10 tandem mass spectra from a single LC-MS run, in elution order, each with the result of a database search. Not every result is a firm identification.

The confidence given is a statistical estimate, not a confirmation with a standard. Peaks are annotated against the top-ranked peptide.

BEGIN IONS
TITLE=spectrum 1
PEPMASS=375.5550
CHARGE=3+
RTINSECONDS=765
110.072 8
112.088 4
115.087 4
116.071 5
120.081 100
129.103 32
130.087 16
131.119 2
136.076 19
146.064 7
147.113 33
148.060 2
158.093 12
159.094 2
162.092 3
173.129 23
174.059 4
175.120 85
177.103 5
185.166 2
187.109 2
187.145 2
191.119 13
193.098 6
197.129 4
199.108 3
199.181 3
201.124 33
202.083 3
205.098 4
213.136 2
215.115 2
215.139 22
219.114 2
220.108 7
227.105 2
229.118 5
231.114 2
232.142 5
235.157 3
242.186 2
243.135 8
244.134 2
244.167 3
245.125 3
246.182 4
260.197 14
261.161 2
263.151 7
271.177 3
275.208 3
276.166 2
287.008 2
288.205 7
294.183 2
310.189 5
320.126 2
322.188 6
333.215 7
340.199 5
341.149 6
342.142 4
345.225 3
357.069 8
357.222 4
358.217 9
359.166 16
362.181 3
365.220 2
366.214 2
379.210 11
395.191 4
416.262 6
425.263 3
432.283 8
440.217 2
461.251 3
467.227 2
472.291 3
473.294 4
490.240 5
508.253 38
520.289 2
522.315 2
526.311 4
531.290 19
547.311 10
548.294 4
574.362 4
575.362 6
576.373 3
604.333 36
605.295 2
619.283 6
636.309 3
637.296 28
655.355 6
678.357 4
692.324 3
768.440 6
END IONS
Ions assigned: 175.12 is y1; 288.21 is y2; 425.26 is y3; 213.14 is y3²⁺; 526.31 is y4; 655.36 is y5; 768.44 is y6; 244.13 is b2; 158.09 is y1-NH3; 271.18 is y2-NH3; 227.11 is b2-NH3; 110.07 is H immonium; 112.09 is R-NH3 immonium
Matches:
1) KDILETHLR | 0.99

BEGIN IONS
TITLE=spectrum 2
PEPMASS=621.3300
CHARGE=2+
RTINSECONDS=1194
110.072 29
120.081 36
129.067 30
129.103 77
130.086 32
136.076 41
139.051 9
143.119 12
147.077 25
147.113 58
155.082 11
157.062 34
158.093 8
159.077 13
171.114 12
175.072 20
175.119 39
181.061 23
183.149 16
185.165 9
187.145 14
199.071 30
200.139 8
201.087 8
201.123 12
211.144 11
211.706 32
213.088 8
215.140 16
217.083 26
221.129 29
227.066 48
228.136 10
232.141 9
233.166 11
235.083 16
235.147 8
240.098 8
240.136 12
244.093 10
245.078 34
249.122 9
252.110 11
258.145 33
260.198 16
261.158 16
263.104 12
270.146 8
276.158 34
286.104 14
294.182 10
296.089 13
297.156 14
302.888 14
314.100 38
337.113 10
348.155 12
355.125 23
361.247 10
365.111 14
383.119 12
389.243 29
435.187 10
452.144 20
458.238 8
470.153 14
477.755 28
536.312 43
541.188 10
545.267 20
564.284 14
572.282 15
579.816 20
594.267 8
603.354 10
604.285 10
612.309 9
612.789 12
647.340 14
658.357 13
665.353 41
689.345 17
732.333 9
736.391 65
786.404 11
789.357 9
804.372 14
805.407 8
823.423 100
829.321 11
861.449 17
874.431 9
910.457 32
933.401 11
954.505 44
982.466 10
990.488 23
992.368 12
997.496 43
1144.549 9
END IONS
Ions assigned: 175.12 is y1; 232.14 is y2; 458.24 is y4; 545.27 is y5; 658.36 is y6; 786.40 is y7; 954.51 is y9; 477.76 is y9²⁺; 175.07 is b2; 158.09 is y1-NH3; 157.06 is b2-H2O; 270.15 is b3-H2O; 147.08 is a2
Matches:
1) SSIPAQISPEGR | 0.90

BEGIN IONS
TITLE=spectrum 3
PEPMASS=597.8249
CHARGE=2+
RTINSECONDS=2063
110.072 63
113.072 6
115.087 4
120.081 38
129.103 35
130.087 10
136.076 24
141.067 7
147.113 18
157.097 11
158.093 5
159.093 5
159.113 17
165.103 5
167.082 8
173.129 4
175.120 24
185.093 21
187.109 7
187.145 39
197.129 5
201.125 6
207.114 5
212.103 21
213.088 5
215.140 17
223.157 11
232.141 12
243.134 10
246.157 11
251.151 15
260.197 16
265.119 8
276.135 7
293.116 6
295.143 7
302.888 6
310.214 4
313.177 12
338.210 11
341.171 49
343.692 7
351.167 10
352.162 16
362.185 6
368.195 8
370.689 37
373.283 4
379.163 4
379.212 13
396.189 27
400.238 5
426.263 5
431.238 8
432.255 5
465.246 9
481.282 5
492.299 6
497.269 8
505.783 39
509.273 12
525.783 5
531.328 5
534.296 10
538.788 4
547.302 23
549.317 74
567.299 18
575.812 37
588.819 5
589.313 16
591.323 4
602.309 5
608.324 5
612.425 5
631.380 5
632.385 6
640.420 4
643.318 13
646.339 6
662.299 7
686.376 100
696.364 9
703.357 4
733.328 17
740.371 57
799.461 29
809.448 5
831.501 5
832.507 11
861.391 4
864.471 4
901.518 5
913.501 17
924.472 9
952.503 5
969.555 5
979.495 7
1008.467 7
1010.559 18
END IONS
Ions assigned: 175.12 is y1; 232.14 is y2; 379.21 is y3; 492.30 is y4; 549.32 is y5; 686.38 is y6; 343.69 is y6²⁺; 799.46 is y7; 400.24 is y7²⁺; 913.50 is y8; 1010.56 is y9; 505.78 is y9²⁺; 534.30 is y10²⁺; 185.09 is b2; 396.19 is b4; 509.27 is b5; 646.34 is b6; 703.36 is b7; 158.09 is y1-NH3; 362.19 is y3-NH3; 497.27 is y9-NH3²⁺; 525.78 is y10-NH3²⁺; 167.08 is b2-H2O; 379.16 is b4-NH3; 157.10 is a2; 368.20 is a4; 481.28 is a5; 588.82 is precursor-H2O²⁺; 589.31 is precursor-NH3²⁺; 212.10 is int. PN; 223.16 is int. LH-CO; 251.15 is int. LH; 110.07 is H immonium; 120.08 is F immonium
Matches:
1) [Delta:H(2)C(2)]-TGPNLHGLFGR | 0.85
2) other | 0.15

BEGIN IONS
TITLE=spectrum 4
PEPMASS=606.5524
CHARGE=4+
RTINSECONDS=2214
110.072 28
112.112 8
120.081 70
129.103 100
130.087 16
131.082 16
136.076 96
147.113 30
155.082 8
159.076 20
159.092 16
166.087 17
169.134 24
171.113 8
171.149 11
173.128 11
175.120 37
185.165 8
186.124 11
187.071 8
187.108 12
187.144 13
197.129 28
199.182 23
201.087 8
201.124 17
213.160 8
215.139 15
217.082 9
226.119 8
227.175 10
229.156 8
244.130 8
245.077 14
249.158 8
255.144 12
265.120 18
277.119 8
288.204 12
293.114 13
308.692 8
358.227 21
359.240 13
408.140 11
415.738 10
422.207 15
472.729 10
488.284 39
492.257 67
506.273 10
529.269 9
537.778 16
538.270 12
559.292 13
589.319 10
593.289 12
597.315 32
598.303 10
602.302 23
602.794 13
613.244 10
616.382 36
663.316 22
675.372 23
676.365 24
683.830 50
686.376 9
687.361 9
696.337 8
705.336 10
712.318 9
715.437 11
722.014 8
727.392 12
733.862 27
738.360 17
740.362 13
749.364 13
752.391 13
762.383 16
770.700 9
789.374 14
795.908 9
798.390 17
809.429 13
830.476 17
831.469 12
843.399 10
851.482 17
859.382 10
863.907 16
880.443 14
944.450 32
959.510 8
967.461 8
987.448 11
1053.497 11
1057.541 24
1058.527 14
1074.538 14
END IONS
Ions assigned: 175.12 is y1; 288.20 is y2; 359.24 is y3; 488.28 is y4; 616.38 is y5; 308.69 is y5²⁺; 715.44 is y6; 358.23 is y6²⁺; 830.48 is y7; 415.74 is y7²⁺; 959.51 is y8; 1074.54 is y9; 537.78 is y9²⁺; 602.30 is y10²⁺; 683.83 is y11²⁺; 740.36 is y12²⁺; 705.34 is y17³⁺; 197.13 is b2; 843.40 is b7; 422.21 is b7²⁺; 944.45 is b8; 472.73 is b8²⁺; 1057.54 is b9; 529.27 is b9²⁺; 593.29 is y10-H2O²⁺; 112.11 is a1; 169.13 is a2; 408.14 is int. YED; 136.08 is Y immonium
Matches:
1) [Delta:H(2)C(2)]-LGLM[Oxidation]RDDTIYEDEDVKEAIR | 0.75
2) other | 0.25

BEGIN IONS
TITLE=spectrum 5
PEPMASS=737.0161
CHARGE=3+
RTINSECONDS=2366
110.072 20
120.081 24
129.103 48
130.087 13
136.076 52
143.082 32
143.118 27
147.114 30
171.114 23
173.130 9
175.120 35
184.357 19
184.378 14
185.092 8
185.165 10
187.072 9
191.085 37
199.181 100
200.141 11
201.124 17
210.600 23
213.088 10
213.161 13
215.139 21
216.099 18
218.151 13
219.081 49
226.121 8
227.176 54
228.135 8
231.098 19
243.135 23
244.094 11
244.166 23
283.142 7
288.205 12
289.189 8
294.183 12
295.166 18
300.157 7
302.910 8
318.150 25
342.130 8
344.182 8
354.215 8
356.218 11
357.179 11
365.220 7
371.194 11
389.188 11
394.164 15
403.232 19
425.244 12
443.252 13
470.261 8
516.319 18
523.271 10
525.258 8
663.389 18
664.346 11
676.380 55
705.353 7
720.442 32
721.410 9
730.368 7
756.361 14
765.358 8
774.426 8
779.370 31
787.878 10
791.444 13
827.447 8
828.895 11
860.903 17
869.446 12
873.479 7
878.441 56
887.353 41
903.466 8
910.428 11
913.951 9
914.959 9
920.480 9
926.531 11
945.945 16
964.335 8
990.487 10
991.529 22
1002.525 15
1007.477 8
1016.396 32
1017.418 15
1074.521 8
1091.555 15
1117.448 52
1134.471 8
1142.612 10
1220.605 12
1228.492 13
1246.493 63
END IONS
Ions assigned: 147.11 is y1; 294.18 is y2; 756.36 is y6; 869.45 is y7; 860.90 is y15²⁺; 910.43 is y16²⁺; 945.95 is y17²⁺; 219.08 is b2; 318.15 is b3; 389.19 is b4; 828.90 is b16²⁺; 129.10 is y1-H2O; 130.09 is y1-NH3; 913.95 is y17-CH4SO²⁺; 191.09 is a2; 120.08 is F immonium
Matches:
1) SMVAVM[Oxidation]DSDTTGKLGFEEFK isolated at M+1 | 0.90

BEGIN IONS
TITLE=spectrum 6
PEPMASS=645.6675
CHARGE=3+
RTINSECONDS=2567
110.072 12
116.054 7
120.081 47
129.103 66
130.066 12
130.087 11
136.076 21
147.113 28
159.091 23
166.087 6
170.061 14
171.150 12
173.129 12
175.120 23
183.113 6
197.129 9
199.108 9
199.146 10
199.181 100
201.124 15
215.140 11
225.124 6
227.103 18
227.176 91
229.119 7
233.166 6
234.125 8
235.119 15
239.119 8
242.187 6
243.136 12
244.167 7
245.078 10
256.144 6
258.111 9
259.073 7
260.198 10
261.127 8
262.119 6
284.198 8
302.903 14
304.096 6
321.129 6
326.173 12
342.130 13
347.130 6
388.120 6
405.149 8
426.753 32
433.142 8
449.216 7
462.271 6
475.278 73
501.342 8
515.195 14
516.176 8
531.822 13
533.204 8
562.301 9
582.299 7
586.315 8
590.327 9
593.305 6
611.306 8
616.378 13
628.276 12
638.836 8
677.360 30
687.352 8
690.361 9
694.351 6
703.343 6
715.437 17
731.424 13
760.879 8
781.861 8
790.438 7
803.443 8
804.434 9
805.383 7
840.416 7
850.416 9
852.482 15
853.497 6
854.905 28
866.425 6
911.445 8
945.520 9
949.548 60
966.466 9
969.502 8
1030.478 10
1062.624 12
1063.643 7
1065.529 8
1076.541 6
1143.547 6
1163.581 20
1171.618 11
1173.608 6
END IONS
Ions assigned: 175.12 is y1; 462.27 is y4; 1076.54 is y9; 1163.58 is y10; 582.30 is y10²⁺; 638.84 is y11²⁺; 760.88 is y13²⁺; 854.91 is y15²⁺; 911.45 is y16²⁺; 227.18 is b2; 284.20 is b3; 694.35 is y12-H2O²⁺; 199.18 is a2; 304.10 is int. GMD; 433.14 is int. GMDE
Matches:
1) ILGMDELSEEDKLTVSR | 0.99

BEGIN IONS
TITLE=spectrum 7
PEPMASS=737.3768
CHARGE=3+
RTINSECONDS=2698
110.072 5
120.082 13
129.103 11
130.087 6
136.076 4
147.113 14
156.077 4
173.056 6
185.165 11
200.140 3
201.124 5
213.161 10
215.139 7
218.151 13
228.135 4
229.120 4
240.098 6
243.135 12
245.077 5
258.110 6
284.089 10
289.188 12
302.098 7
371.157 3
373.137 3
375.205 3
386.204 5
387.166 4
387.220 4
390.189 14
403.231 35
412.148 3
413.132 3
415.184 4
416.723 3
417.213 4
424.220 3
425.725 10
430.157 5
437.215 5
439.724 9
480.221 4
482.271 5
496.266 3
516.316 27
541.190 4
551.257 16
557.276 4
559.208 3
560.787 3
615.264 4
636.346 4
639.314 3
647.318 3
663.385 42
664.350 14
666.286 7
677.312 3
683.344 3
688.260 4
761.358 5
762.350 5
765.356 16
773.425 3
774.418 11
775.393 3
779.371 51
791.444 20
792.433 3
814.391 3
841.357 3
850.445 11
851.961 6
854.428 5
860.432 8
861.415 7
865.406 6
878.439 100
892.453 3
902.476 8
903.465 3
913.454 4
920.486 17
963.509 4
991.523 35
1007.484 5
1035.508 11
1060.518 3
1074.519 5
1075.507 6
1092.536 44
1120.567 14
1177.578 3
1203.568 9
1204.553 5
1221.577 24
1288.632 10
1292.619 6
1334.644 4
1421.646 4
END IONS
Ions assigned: no ion series assigned
Matches: unassigned

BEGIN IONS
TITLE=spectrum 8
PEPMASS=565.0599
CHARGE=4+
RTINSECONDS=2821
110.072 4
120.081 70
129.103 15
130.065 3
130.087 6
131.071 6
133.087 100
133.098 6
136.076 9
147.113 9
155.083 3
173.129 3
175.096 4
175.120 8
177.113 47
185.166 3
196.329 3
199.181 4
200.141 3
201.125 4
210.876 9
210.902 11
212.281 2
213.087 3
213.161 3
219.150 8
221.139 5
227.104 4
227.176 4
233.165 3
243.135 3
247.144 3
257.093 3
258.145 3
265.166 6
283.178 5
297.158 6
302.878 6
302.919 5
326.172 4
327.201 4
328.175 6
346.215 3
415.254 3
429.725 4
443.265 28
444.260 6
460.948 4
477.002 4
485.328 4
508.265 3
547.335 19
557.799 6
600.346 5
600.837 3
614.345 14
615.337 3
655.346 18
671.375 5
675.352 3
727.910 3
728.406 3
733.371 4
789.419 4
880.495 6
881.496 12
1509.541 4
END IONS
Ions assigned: 147.11 is y1; 346.22 is y3; 443.27 is y4; 655.35 is y6; 328.18 is y6²⁺; 243.14 is b2; 789.42 is b6; 508.27 is b8²⁺; 557.80 is b9²⁺; 614.35 is b10²⁺; 727.91 is b12²⁺; 129.10 is y1-H2O; 130.09 is y1-NH3; 258.15 is y2-NH3; 297.16 is int. PAQ; 326.17 is int. PEV; 120.08 is F immonium; 728.41 is b12²⁺ iso1
Matches:
1) EIRDKFPEVIINFPDPAQK isolated at M+1 | 0.98

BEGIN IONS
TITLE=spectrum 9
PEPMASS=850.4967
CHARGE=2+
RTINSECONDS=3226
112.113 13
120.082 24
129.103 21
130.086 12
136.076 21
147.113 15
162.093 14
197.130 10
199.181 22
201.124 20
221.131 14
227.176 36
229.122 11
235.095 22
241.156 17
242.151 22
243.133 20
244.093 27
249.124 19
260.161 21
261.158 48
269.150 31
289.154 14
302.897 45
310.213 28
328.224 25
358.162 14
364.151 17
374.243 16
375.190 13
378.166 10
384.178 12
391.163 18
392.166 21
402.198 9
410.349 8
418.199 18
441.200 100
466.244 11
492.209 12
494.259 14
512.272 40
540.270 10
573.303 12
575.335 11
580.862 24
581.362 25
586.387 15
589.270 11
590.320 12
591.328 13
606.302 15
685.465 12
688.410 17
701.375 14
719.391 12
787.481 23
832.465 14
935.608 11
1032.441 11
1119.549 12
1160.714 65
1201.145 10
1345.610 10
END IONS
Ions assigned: 147.11 is y1; 261.16 is y3; 374.24 is y4; 586.39 is y6; 685.47 is y7; 935.61 is y9; 1160.71 is y11; 580.86 is y11²⁺; 269.15 is b2; 384.18 is b3; 441.20 is b4; 540.27 is b5; 129.10 is y1-H2O; 130.09 is y1-NH3; 112.11 is a1; 241.16 is a2; 512.27 is a5; 575.34 is int. PQHLV; 581.36 is y11²⁺ iso1
Matches:
1) [Delta:H(2)C(2)]-IEDGVPQHLVLVLGGK | 0.90

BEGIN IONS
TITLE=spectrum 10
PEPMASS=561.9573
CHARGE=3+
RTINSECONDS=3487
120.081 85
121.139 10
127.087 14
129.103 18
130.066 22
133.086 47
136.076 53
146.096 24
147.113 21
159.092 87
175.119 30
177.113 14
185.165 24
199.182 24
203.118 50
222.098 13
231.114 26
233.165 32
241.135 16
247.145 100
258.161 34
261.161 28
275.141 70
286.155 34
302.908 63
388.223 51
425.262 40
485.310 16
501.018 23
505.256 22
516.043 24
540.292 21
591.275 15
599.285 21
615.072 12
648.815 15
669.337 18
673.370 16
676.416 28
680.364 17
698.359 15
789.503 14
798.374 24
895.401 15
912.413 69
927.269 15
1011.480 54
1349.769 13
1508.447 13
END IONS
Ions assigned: 175.12 is y1; 425.26 is y3; 540.29 is y4; 669.34 is y5; 798.37 is y6; 912.41 is y7; 1011.48 is y8; 599.29 is y9²⁺; 648.82 is y10²⁺; 275.14 is b2; 388.22 is b3; 673.37 is b5; 895.40 is y7-NH3; 247.15 is a2; 233.17 is int. FL-CO; 258.16 is int. VW-CO; 261.16 is int. FL; 286.16 is int. VW; 120.08 is F immonium; 159.09 is W immonium
Matches:
1) [Delta:H(2)C(2)]-TFLVWVNEEDHLR | 0.80
2) other | 0.20

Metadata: Sample source (organism): Homo sapiens. The study seeks to identify noncanonical micropeptides translated from small open reading frames, including those from noncoding RNAs, using a large predicted-ORF reference library and ultrafiltration-enriched tandem mass spectrometry. Samples include normal gastric tissue, gastric cancer tissue and gastric cancer cell lines; detected peptides were further studied by CRISPR screening for roles in cell proliferation. Enzyme used for proteolysis: trypsin. MS instrument: Orbitrap Fusion Lumos | fragmentation: HCD.